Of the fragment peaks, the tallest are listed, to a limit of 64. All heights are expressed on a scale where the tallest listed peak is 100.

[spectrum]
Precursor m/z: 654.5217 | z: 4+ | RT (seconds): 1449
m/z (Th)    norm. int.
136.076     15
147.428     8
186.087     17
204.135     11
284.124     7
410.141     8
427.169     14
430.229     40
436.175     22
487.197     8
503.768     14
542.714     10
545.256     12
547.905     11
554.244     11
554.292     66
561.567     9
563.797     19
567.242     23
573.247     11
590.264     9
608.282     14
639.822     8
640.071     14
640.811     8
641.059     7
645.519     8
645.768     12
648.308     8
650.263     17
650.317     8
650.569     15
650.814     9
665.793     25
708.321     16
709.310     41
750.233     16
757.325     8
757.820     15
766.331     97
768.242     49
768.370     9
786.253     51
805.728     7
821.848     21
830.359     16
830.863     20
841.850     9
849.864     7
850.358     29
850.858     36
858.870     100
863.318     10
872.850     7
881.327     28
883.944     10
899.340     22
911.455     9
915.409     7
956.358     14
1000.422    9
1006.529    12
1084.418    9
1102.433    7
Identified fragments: {"y2": 204.135, "y4": 430.229, "y5": 545.256, "y6": 708.321, "y8": 1000.422, "y10++": 608.282, "y11++": 665.793, "y12++": 709.310, "y13++": 766.331, "y14++": 830.359, "y15++": 858.870, "y16++": 915.409, "b7": 786.253, "b8": 899.340, "b9": 956.358, "b10": 1084.418, "b10++": 542.714, "b16++": 872.850, "y13-H2O++": 757.325, "y13-NH3++": 757.820, "y14-NH3++": 821.848, "y15-H2O++": 849.864, "y15-NH3++": 850.358, "b7-H2O": 768.242, "b8-H2O": 881.327, "precursor-NH3++++": 650.263, "internal GQ": 186.087, "internal PEG": 284.124, "imm(Y)": 136.076, "y14++ iso1": 830.863, "y15-NH3++ iso1": 850.858}
Hits:
1) EDDHDSSIGQNSDSKEYYDPEGK | 99%
PTMs: none
Elemental formula: C107H155N29O48
Share of listed intensity explained: 65%

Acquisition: Experimental condition: run type: standard. Acquired with HCD fragmentation. Material: synthetic peptides.